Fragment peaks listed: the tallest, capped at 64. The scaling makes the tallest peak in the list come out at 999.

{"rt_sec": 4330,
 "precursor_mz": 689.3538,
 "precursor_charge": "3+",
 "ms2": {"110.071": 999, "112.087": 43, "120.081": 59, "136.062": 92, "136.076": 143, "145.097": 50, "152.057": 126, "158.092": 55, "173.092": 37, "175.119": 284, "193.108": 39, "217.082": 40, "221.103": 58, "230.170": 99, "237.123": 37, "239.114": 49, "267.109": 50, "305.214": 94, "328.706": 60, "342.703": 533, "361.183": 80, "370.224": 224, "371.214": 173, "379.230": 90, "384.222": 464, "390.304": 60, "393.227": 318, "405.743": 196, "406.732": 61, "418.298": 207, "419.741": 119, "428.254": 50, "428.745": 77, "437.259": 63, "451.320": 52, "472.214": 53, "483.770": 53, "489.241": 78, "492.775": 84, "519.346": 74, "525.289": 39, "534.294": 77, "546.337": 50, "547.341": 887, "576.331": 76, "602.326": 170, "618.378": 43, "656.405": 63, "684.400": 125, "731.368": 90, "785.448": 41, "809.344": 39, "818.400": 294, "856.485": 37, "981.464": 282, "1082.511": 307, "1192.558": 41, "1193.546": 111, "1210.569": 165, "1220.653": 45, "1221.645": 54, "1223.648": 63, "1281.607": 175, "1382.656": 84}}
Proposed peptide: (+304.21)-LEHTAQTYSELQGER (99%)
Mass error: -0.2 ppm
Matched intensity: 79%
Species: Homo sapiens
Measured neutral mass: 2065.040 Da
Labelled peaks: 110.07 is imm H, 547.34 is b(2), 342.70 is b(3)(2+), 384.22 is b(4)-H2O(2+), 393.23 is b(4)(2+), 1082.51 is y(9), 818.40 is y(7), 175.12 is y(1), 981.46 is y(8), 418.30 is b(1), 1281.61 is y(11), 602.33 is y(5), 1210.57 is y(10), 136.08 is imm Y, 684.40 is b(3), 419.74 is b(5)-H2O(2+), 1193.55 is y(10)-NH3, 305.21 is tag ion, 731.37 is y(6), 492.78 is b(6)(2+), 1382.66 is y(12), 361.18 is y(3), 489.24 is y(4), 534.29 is b(7)-H2O(2+), 428.75 is b(5)(2+), 519.35 is a(2), 656.41 is a(3), 390.30 is a(1), 221.10 is int(HT-H2O), 158.09 is y(1)-NH3, 483.77 is b(6)-H2O(2+), 472.21 is y(4)-NH3, 267.11 is int(EH), 145.10 is int(TA-CO), 239.11 is int(HT), 112.09 is imm R-NH3, 785.45 is b(4), 1192.56 is y(10)-H2O, 217.08 is int(SE), 173.09 is int(TA), 856.49 is b(5)

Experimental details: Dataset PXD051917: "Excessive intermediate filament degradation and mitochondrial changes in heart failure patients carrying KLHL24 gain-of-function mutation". The material is from Homo sapiens. The sample was digested using trypsin. MS instrument: Orbitrap Exploris 480 | fragmentation: HCD.